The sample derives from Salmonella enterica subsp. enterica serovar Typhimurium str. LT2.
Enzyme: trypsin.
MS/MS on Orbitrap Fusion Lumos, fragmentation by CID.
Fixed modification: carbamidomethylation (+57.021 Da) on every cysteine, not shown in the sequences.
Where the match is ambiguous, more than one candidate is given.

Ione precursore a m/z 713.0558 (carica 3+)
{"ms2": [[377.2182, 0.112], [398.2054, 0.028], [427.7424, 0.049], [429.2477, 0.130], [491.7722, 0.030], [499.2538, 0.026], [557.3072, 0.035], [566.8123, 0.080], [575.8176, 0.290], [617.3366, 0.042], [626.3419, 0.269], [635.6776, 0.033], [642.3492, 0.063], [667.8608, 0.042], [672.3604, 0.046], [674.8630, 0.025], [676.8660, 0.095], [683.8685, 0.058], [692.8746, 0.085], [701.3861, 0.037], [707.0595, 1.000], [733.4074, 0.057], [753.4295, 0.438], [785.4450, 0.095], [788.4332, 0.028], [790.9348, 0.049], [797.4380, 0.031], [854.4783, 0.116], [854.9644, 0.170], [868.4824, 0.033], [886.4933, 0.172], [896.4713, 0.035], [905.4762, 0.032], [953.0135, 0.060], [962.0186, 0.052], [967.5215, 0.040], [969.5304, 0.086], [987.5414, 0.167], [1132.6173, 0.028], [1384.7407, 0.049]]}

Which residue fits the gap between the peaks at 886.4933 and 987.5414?
Measured gap 101.0481 versus residue mass 101.0477: a match to threonine (T).

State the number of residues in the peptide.
It has 20 residues.

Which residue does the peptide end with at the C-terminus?
It is lysine (K).

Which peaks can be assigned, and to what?
| m/z | ion |
|---|---|
| 377.2182 | y7^2 |
| 398.2054 | int(TPAQ) |
| 427.7424 | y8^2 |
| 429.2477 | y4 |
| 491.7722 | y9^2 |
| 557.3072 | y5 |
| 566.8123 | y11-H2O^2 |
| 575.8176 | y11^2 |
| 617.3366 | y12-H2O^2 |
| 626.3419 | y12^2 |
| 667.8608 | y13-H2O^2 |
| 672.3604 | b6 |
| 676.8660 | y13^2 |
| 707.0595 | p-H2O^3 |
| 733.4074 | y14^2 |
| 753.4295 | y7 |
| 785.4450 | b7 |
| 788.4332 | y15-H2O^2 |
| 797.4380 | y15^2 |
| 854.4783 | y8 |
| 868.4824 | b8-H2O |
| 886.4933 | b8 |
| 896.4713 | y17-H2O^2 |
| 905.4762 | y17^2 |
| 953.0135 | y18-H2O^2 |
| 962.0186 | y18^2 |
| 969.5304 | b9-H2O |
| 987.5414 | b9 |
| 1132.6173 | y11-H2O |
| 1384.7407 | b13 |

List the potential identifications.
{"TILSEQLTTPAQTPVQPQGK": 0.99}